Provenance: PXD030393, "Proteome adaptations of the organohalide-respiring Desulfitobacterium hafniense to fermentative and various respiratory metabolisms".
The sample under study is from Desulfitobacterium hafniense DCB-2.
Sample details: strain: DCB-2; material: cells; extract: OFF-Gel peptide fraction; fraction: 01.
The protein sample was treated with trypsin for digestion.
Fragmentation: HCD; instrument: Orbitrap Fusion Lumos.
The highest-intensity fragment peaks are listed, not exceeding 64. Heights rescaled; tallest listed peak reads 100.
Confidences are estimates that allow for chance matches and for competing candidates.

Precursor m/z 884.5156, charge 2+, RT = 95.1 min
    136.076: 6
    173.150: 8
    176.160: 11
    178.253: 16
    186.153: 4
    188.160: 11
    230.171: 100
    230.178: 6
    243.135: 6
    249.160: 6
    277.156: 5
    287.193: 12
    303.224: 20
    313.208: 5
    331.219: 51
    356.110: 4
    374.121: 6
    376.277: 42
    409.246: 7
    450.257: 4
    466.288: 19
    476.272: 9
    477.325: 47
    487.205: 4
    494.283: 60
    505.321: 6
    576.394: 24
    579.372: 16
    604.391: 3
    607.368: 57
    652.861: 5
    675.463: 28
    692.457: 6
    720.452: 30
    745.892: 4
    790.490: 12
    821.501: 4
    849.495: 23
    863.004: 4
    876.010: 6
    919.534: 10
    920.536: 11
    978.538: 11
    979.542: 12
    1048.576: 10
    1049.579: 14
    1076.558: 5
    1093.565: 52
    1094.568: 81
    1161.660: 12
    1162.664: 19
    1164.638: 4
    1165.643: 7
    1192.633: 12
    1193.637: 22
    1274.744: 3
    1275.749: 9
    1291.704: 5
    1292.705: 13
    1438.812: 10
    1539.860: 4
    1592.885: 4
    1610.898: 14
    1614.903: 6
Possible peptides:
- (tmt)-TYLLEEDVVTK(tmt) (99%)
Theoretical neutral mass: 1767.0072 Da
Backbone bonds with an ion: 10 of 10
From protein: Large ribosomal subunit protein bL17 (rplQ, B8G1Z5)
Position in protein: 64-74
Precursor neutral mass: 1767.017 Da
Cleavage: one end was not made by the enzyme
Residues the ladder does not order: none
Peaks accounted for: 376.277 [y1 +K(tmt)], 477.325 [y2 +T], 576.394 [y3 +V], 675.463 [y4 +V], 790.490 [y5 +D], 919.534 [y6 +E], 1048.576 [y7 +E], 1161.660 [y8 +L], 1274.744 [y9 +L], 331.219 [b1 +(tmt)-T], 494.283 [b2 +Y], 607.368 [b3 +L], 720.452 [b4 +L], 849.495 [b5 +E], 978.538 [b6 +E], 1093.565 [b7 +D], 1192.633 [b8 +V], 1291.704 [b9 +V], 476.272 [b2-18], 303.224 [a1], 466.288 [a2], 579.372 [a3], 692.457 [a4], 821.501 [a5], 1164.638 [a8], 243.135 [internal LE], 249.160 [internal YL-28], 277.156 [internal YL], 356.110 [internal EED-18], 374.121 [internal EED], 487.205 [internal LEED], 136.076 [imm Y], 230.171 [whole tag], 920.536 [y6 M+1], 979.542 [b6 M+1]